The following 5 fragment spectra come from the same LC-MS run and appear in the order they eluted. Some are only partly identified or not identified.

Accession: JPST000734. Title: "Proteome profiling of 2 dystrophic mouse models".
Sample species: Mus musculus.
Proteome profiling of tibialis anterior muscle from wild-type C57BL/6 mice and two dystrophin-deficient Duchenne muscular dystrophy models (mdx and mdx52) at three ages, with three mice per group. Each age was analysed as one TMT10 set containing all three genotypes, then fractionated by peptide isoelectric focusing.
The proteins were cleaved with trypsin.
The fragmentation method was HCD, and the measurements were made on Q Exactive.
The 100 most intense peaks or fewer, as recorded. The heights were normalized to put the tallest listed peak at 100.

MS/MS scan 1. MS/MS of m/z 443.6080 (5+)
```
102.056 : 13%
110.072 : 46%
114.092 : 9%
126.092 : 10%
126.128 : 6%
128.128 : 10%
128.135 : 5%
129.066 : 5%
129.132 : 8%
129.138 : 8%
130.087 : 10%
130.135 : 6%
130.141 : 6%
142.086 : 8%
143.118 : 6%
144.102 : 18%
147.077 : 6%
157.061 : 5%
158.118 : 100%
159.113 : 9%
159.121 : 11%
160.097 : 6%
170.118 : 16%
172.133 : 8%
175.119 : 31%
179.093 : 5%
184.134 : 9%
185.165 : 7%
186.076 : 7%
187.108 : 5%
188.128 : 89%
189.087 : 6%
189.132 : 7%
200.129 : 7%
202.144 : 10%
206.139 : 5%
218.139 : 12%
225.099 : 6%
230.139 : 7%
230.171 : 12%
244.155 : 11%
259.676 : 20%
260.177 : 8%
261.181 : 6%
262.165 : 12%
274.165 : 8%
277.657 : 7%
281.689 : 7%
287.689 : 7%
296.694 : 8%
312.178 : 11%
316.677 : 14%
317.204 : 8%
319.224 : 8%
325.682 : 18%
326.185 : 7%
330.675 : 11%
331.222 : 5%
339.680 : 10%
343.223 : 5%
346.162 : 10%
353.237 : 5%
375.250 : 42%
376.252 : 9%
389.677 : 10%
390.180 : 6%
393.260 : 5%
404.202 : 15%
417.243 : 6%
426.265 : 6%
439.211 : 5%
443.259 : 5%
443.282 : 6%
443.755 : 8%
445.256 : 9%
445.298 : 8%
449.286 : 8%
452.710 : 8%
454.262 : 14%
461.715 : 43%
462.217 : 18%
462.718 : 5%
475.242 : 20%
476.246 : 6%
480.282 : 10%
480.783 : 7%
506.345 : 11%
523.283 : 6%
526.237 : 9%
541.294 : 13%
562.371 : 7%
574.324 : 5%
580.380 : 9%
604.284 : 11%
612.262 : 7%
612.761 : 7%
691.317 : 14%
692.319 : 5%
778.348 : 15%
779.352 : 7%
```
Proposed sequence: (tmt)-SHSHEDEDGIVSSEYHR with an M+1 precursor
Confidence: 0.99
Other possibilities: none found
Bond coverage: 15 of 16 | Protein's organism: Mus musculus | Residues whose order the peaks leave open: D8-G9
Peak annotations:
* 102.056 = immonium E
* 110.072 = immonium H
* 126.128 = reporter ion
* 128.128 = reporter ion
* 128.135 = reporter ion
* 129.132 = reporter ion
* 129.138 = reporter ion
* 130.135 = reporter ion
* 130.141 = reporter ion
* 175.119 = y1
* 230.171 = whole tag
* 312.178 = y2
* 317.204 = b1
* 330.675 = b4-H2O(2+)
* 339.680 = b4(2+)
* 346.162 = y5(2+)
* 389.677 = y6(2+)
* 390.180 = y6(2+) isotope
* 404.202 = b5(2+)
* 426.265 = a2
* 439.211 = y7(2+)
* 452.710 = b6-H2O(2+)
* 454.262 = b2
* 461.715 = b6(2+)
* 462.217 = b6(2+) isotope
* 462.718 = b6(2+) 2nd isotope
* 475.242 = y3
* 476.246 = y3 isotope
* 523.283 = b3-H2O
* 526.237 = b7(2+)
* 541.294 = b3
* 604.284 = y4
* 612.262 = b9(2+)
* 612.761 = b9(2+) isotope
* 691.317 = y5
* 692.319 = y5 isotope
* 778.348 = y6
* 779.352 = y6 isotope

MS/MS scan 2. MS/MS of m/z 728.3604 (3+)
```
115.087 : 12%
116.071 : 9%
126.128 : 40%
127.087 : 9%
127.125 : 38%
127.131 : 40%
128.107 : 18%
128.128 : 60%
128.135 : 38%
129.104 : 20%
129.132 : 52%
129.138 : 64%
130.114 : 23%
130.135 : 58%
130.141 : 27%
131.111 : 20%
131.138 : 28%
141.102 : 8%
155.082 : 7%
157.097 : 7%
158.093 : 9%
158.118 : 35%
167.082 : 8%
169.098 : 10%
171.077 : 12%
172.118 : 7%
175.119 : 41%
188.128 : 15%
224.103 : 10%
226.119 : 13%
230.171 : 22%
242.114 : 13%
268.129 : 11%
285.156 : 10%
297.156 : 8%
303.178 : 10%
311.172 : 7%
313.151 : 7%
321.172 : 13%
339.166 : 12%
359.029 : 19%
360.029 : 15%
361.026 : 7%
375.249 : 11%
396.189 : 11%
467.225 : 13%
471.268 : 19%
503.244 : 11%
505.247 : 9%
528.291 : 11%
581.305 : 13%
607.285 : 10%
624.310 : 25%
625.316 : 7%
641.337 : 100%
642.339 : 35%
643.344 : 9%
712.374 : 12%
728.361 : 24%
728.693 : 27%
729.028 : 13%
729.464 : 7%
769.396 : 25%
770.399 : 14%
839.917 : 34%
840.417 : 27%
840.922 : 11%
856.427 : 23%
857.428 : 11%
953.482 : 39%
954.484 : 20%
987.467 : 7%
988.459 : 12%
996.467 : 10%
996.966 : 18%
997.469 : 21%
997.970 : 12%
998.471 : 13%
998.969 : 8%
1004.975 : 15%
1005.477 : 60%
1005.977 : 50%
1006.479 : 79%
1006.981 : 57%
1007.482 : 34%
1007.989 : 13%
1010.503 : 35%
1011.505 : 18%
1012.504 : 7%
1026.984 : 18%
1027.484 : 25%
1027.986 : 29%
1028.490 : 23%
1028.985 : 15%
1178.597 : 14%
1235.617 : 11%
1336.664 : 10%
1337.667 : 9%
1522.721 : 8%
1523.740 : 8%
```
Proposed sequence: none found

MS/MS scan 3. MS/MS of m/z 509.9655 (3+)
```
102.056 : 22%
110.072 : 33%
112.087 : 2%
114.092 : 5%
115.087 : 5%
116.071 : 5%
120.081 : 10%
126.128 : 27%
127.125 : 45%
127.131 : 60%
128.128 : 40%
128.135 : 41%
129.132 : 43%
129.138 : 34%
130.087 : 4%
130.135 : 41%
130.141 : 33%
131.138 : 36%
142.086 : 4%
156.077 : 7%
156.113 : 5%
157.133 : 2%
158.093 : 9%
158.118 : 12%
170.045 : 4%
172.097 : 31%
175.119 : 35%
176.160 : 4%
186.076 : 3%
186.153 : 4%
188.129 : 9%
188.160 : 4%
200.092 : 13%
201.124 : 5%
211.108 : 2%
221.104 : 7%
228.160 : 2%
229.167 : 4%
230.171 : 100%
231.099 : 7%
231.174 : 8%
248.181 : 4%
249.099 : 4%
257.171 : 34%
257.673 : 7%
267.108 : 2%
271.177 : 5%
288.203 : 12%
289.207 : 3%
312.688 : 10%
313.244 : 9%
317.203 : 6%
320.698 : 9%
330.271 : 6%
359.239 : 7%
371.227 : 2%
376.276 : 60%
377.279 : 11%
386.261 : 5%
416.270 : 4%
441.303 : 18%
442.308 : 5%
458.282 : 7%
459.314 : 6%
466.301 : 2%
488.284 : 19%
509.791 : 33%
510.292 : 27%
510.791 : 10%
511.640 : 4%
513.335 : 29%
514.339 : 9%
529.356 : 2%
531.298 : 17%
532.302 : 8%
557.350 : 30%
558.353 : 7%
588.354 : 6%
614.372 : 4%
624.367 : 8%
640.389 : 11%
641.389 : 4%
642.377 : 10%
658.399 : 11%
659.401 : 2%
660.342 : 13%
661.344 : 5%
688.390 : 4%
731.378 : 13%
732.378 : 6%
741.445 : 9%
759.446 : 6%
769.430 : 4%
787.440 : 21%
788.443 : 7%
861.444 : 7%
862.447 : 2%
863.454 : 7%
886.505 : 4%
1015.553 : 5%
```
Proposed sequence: (tmt)-VK(succ)TEVEHK(tmt)
Confidence: 0.90
Other possibilities: none found
Bond coverage: 6 of 7 | Protein's organism: Mus musculus | Residues whose order the peaks leave open: V1-K2
Peak annotations:
* 102.056 = immonium E
* 110.072 = immonium H
* 126.128 = reporter ion
* 127.125 = reporter ion
* 127.131 = reporter ion
* 128.128 = reporter ion
* 128.135 = reporter ion
* 129.132 = reporter ion
* 129.138 = reporter ion
* 130.135 = reporter ion
* 130.141 = reporter ion
* 131.138 = reporter ion
* 230.171 = whole tag
* 231.174 = whole tag isotope
* 257.171 = y2(2+)
* 257.673 = y2(2+) isotope
* 312.688 = y3-H2O(2+)
* 320.698 = b3-H2O(2+)
* 371.227 = y4(2+)
* 376.276 = y1
* 377.279 = y1 isotope
* 513.335 = y2
* 514.339 = y2 isotope
* 529.356 = a2
* 557.350 = b2
* 558.353 = b2 isotope
* 624.367 = y3-H2O
* 640.389 = b3-H2O
* 641.389 = b3-H2O isotope
* 642.377 = y3
* 658.399 = b3
* 659.401 = b3 isotope
* 741.445 = y4
* 759.446 = a4
* 769.430 = b4-H2O
* 787.440 = b4
* 788.443 = b4 isotope
* 886.505 = b5
* 1015.553 = b6

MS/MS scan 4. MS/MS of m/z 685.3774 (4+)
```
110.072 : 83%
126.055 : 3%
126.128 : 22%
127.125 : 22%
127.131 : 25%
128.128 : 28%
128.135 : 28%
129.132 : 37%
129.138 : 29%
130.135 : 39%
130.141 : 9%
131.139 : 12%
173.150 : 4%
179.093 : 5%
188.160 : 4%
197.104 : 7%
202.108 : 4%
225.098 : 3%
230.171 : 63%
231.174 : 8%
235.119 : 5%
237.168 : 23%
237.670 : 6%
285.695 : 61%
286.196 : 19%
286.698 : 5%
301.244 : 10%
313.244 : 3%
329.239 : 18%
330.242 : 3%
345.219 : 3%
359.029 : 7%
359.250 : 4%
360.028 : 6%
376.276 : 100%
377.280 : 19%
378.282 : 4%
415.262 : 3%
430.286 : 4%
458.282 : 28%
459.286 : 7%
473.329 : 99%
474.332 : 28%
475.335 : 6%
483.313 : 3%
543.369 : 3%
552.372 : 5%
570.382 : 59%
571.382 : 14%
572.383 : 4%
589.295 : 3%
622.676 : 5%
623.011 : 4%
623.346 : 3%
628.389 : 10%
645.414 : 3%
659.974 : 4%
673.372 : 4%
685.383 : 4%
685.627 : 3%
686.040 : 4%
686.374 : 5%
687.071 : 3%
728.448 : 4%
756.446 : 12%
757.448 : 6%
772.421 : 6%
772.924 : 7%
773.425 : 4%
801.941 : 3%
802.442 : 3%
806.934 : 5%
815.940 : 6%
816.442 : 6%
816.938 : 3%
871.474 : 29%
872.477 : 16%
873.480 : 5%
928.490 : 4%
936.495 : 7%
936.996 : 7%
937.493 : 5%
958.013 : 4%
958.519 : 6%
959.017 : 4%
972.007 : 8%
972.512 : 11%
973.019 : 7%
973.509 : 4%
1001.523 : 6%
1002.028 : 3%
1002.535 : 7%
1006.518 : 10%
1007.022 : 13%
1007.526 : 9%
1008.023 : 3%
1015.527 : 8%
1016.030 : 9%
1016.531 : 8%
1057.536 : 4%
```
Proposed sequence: (tmt)-VELGQN(deam)GEEK(tmt)SPSGASHPPK(tmt) with an M+2 precursor
Confidence: 0.70
Other possibilities: none found
Peak annotations:
* 110.072 = immonium H
* 126.128 = reporter ion
* 127.125 = reporter ion
* 127.131 = reporter ion
* 128.128 = reporter ion
* 128.135 = reporter ion
* 129.132 = reporter ion
* 129.138 = reporter ion
* 130.135 = reporter ion
* 130.141 = reporter ion
* 131.139 = reporter ion
* 197.104 = internal SH-CO
* 225.098 = internal SH
* 230.171 = whole tag
* 231.174 = whole tag isotope
* 235.119 = internal HP
* 237.168 = y2(2+)
* 237.670 = y2(2+) isotope
* 285.695 = y3(2+)
* 286.196 = y3(2+) isotope
* 286.698 = y3(2+) 2nd isotope
* 301.244 = a1
* 329.239 = b1
* 330.242 = b1 isotope
* 359.250 = y1-NH3
* 376.276 = y1
* 377.280 = y1 isotope
* 378.282 = y1 2nd isotope
* 430.286 = a2
* 458.282 = b2
* 459.286 = b2 isotope
* 473.329 = y2
* 474.332 = y2 isotope
* 475.335 = y2 2nd isotope
* 543.369 = a3
* 552.372 = y3-H2O
* 570.382 = y3
* 571.382 = y3 isotope
* 572.383 = y3 2nd isotope
* 622.676 = y14(3+)
* 623.011 = y14(3+) isotope
* 623.346 = y14(3+) 2nd isotope
* 628.389 = b4
* 673.372 = internal GEEK(tmt)
* 728.448 = a5
* 756.446 = b5
* 757.448 = b5 isotope
* 772.421 = b10(2+)
* 772.924 = b10(2+) isotope
* 773.425 = b10(2+) 2nd isotope
* 806.934 = b11-H2O(2+)
* 815.940 = b11(2+)
* 816.442 = b11(2+) isotope
* 816.938 = b11(2+) 2nd isotope
* 871.474 = b6
* 872.477 = b6 isotope
* 873.480 = b6 2nd isotope
* 928.490 = b7
* 936.495 = b14(2+)
* 936.996 = b14(2+) isotope
* 937.493 = b14(2+) 2nd isotope
* 972.007 = b15(2+)
* 972.512 = b15(2+) isotope
* 973.019 = b15(2+) 2nd isotope
* 1006.518 = b16-H2O(2+)
* 1007.022 = b16-H2O(2+) isotope
* 1007.526 = b16-H2O(2+) 2nd isotope
* 1008.023 = b16-H2O(2+) 3rd isotope
* 1015.527 = b16(2+)
* 1016.030 = b16(2+) isotope
* 1016.531 = b16(2+) 2nd isotope
* 1057.536 = b8

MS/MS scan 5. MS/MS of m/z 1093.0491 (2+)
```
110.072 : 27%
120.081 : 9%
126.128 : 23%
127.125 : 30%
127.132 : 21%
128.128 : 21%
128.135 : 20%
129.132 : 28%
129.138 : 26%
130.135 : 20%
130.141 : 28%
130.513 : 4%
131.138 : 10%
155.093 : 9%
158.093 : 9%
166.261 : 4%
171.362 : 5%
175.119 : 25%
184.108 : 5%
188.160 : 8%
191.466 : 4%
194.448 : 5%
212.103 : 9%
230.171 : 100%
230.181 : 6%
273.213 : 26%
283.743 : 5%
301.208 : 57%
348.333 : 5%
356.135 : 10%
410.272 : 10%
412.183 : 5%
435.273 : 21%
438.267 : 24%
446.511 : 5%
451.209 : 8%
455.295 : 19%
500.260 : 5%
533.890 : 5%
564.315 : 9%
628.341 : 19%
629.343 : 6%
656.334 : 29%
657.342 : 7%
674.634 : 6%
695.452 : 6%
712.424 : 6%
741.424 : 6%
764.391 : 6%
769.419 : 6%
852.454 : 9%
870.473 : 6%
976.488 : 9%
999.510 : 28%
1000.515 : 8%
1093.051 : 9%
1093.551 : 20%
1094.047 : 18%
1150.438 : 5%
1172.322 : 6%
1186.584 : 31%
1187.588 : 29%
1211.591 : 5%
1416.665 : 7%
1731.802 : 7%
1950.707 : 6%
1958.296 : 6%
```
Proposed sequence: (tmt)-AHW(diox)LTEPNPNAEELFR
Confidence: 0.90
Other possibilities: none found
Bond coverage: 10 of 15 | Protein's organism: Mus musculus | Residues whose order the peaks leave open: P7-N10, A11-E12, L14-F15
Peak annotations:
* 110.072 = immonium H
* 120.081 = immonium F
* 126.128 = reporter ion
* 127.125 = reporter ion
* 127.132 = reporter ion
* 128.128 = reporter ion
* 128.135 = reporter ion
* 129.132 = reporter ion
* 129.138 = reporter ion
* 130.135 = reporter ion
* 130.141 = reporter ion
* 131.138 = reporter ion
* 158.093 = y1-NH3
* 175.119 = y1
* 184.108 = internal PN-CO
* 212.103 = internal PN
* 230.171 = whole tag
* 273.213 = a1
* 301.208 = b1
* 356.135 = internal HW(diox)
* 410.272 = a2
* 412.183 = internal PNAE
* 435.273 = y3
* 438.267 = b2
* 564.315 = y4
* 628.341 = a3
* 629.343 = a3 isotope
* 656.334 = b3
* 657.342 = b3 isotope
* 741.424 = a4
* 764.391 = y6
* 769.419 = b4
* 852.454 = b5-H2O
* 870.473 = b5
* 999.510 = b6
* 1000.515 = b6 isotope
* 1093.051 = parent(2+)
* 1093.551 = parent(2+) isotope
* 1094.047 = parent(2+) 2nd isotope
* 1186.584 = y10
* 1187.588 = y10 isotope
* 1416.665 = y12